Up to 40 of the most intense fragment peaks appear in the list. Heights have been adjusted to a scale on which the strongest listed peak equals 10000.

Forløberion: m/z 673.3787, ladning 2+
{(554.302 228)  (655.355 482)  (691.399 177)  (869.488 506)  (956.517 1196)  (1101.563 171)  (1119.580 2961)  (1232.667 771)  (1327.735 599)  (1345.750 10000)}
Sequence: ILYSK(hib)TEHLR
Posterior probability: 0.90
Formula: C61H100N16O18
Calculated mass: 1344.7402 Da
Intensity explained: 96%
Cleavages seen: 6 of 9
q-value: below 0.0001
Organism: Mus musculus
Residues the ladder does not order: E7-R10
Peak annotations: 1345.75 parent, 1119.58 y8, 956.52 y7, 1232.67 y9, 869.49 y6, 655.36 y5, 554.30 y4, 691.40 b5, 1101.56 y8-H2O

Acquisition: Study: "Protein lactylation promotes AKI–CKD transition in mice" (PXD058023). Taxon: Mus musculus. Sample conditions: material: kidney. Protein digestion was performed with trypsin. Spectrometer: timsTOF Pro. Fragment m/z values are singly charged equivalents where a charge could be assigned, and as recorded otherwise.